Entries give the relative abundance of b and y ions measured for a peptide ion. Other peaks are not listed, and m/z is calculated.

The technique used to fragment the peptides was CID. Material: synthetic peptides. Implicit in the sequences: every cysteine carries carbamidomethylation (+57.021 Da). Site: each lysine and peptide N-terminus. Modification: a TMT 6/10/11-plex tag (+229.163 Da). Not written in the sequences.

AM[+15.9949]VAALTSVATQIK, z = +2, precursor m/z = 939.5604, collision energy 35
301.21: 13 [b1]
376.28: 73 [y1]
448.24: 17 [b2]
488.31: 1 [y7^2+]
489.36: 29 [y2]
538.83: 1 [y8^2+]
547.31: 17 [b3]
595.37: 2 [y9^2+]
617.42: 27 [y3]
618.35: 31 [b4]
630.89: 3 [y10^2+]
666.41: 4 [y11^2+]
689.39: 40 [b5]
715.94: 3 [y12^2+]
718.47: 46 [y4]
789.50: 100 [y5]
802.47: 50 [b6]
888.57: 68 [y6]
903.52: 41 [b7]
975.60: 83 [y7]
990.55: 14 [b8]
1076.65: 100 [y8]
1089.62: 28 [b9]
1160.65: 21 [b10]
1189.74: 58 [y9]
1260.77: 60 [y10]
1261.70: 32 [b11]
1331.81: 55 [y11]
1389.76: 12 [b12]
1430.88: 18 [y12]
1502.84: 22 [b13]
1577.91: 7 [y13]

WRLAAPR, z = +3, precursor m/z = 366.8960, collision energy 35
175.12: 9 [y1]
264.17: 2 [y5^2+]
272.17: 19 [y2]
286.68: 53 [b2^2+]
342.22: 2 [y6^2+]
343.21: 28 [y3]
378.74: 8 [b4^2+]
414.25: 100 [y4]
416.25: 10 [b1]
462.78: 14 [b6^2+]
527.33: 25 [y5]

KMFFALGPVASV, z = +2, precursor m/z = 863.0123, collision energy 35
472.28: 4 [y5]
529.30: 5 [y6]
587.43: 3 [b1]
598.87: 24 [b6^2+]
627.38: 40 [b7^2+]
642.38: 3 [y7]
675.90: 10 [b8^2+]
713.42: 2 [y8]
718.47: 3 [b2]
725.44: 100 [b9^2+]
760.96: 95 [b10^2+]
804.47: 48 [b11^2+]
865.54: 1 [b3]
1012.61: 9 [b4]
1083.64: 18 [b5]
1196.73: 29 [b6]
1253.75: 22 [b7]
1449.87: 1 [b9]

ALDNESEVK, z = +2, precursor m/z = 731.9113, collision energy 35
301.21: 17 [b1]
376.28: 28 [y1]
414.29: 15 [b2]
475.34: 27 [y2]
529.32: 100 [b3]
604.39: 7 [y3]
643.36: 10 [b4]
691.42: 31 [y4]
772.40: 22 [b5]
820.46: 9 [y5]
859.44: 6 [b6]
934.50: 88 [y6]
988.48: 30 [b7]
1049.53: 21 [y7]
1087.55: 22 [b8]
1162.62: 17 [y8]

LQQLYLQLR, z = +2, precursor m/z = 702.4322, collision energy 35
288.20: 5 [y2]
343.25: 41 [b1]
416.26: 8 [y3]
471.31: 35 [b2]
529.35: 19 [y4]
599.37: 57 [b3]
692.41: 28 [y5]
712.46: 65 [b4]
805.49: 36 [y6]
875.52: 100 [b5]
933.55: 47 [y7]
988.60: 54 [b6]
1061.61: 92 [y8]
1116.66: 55 [b7]
1229.75: 25 [b8]

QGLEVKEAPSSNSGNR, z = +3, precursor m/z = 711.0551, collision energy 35
346.18: 1 [y3]
358.23: 13 [b1]
415.25: 8 [b2]
433.22: 3 [y4]
528.33: 8 [b3]
547.26: 3 [y5]
557.36: 24 [b6^2+]
621.88: 79 [b7^2+]
634.29: 5 [y6]
657.38: 100 [b4]
688.36: 15 [y11^2+]
721.32: 4 [y7]
737.89: 41 [y12^2+]
749.44: 10 [b10^2+]
756.45: 10 [b5]
792.95: 8 [b11^2+]
802.42: 11 [y13^2+]
818.38: 61 [y8]
849.97: 17 [b12^2+]
858.96: 8 [y14^2+]
887.47: 51 [y15^2+]
889.41: 36 [y9]
893.49: 8 [b13^2+]
922.00: 5 [b14^2+]
979.02: 57 [b15^2+]
1018.45: 13 [y10]
1242.75: 1 [b7]
1313.78: 2 [b8]
1375.71: 2 [y11]

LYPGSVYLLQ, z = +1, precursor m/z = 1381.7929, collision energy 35
506.32: 13 [b2]
660.39: 2 [b4]
747.42: 11 [b5]
846.49: 22 [b6]
876.48: 18 [y8]
1009.56: 34 [b7]
1039.55: 11 [y9]
1122.64: 69 [b8]
1235.72: 100 [b9]

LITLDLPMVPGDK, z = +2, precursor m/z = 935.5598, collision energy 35
343.25: 9 [b1]
376.28: 28 [y1]
456.34: 11 [b2]
491.30: 3 [y2]
548.32: 2 [y3]
557.39: 10 [b3]
645.38: 85 [y4]
670.47: 10 [b4]
744.45: 9 [y5]
785.50: 100 [b5]
875.49: 6 [y6]
898.58: 70 [b6]
972.54: 68 [y7]
995.63: 3 [b7]
1085.62: 42 [y8]
1126.67: 14 [b8]
1200.65: 14 [y9]
1225.74: 34 [b9]
1313.73: 5 [y10]
1379.82: 1 [b11]
1414.78: 9 [y11]
1494.84: 9 [b12]
1527.87: 5 [y12]

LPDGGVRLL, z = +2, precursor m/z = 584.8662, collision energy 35
343.25: 35 [b1]
462.78: 22 [b7^2+]
519.32: 13 [b8^2+]
555.33: 89 [b3]
557.38: 2 [y5]
612.36: 2 [b4]
614.40: 100 [y6]
669.38: 4 [b5]
729.43: 2 [y7]
768.45: 5 [b6]
826.48: 57 [y8]

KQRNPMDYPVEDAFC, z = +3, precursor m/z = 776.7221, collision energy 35
326.12: 9 [y2]
493.32: 3 [b4^2+]
512.18: 2 [y4]
541.85: 1 [b5^2+]
587.43: 1 [b1]
607.37: 3 [b6^2+]
641.22: 2 [y5]
664.88: 82 [b7^2+]
715.49: 1 [b2]
746.41: 15 [b8^2+]
794.94: 3 [b9^2+]
837.34: 6 [y7]
844.47: 19 [b10^2+]
908.99: 18 [b11^2+]
966.51: 38 [b12^2+]
1000.41: 15 [y8]
1002.02: 100 [b13^2+]
1075.56: 68 [b14^2+]
1328.75: 4 [b7]

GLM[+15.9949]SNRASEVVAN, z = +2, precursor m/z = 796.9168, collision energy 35
596.30: 24 [b9^2+]
645.84: 38 [b10^2+]
695.37: 76 [b11^2+]
730.89: 100 [b12^2+]
748.39: 10 [b5]
845.45: 3 [y8]

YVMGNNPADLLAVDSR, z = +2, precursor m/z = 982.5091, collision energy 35
377.18: 10 [y3]
393.23: 27 [b1]
444.74: 1 [y8^2+]
476.25: 5 [y4]
492.30: 27 [b2]
528.79: 1 [y10^2+]
547.28: 10 [y5]
585.81: 2 [y11^2+]
623.34: 21 [b3]
642.83: 2 [y12^2+]
660.37: 9 [y6]
671.34: 5 [y13^2+]
680.36: 9 [b4]
736.86: 8 [y14^2+]
773.45: 100 [y7]
786.40: 3 [y15^2+]
794.41: 19 [b5]
888.48: 12 [y8]
908.45: 47 [b6]
959.52: 8 [y9]
1005.50: 3 [b7]
1056.57: 34 [y10]
1076.54: 7 [b8]
1170.61: 11 [y11]
1191.57: 86 [b9]
1284.65: 7 [y12]
1304.65: 12 [b10]
1341.68: 27 [y13]
1417.73: 16 [b11]
1472.72: 26 [y14]
1488.77: 9 [b12]
1571.78: 18 [y15]
1587.84: 10 [b13]
1702.87: 39 [b14]
1789.90: 9 [b15]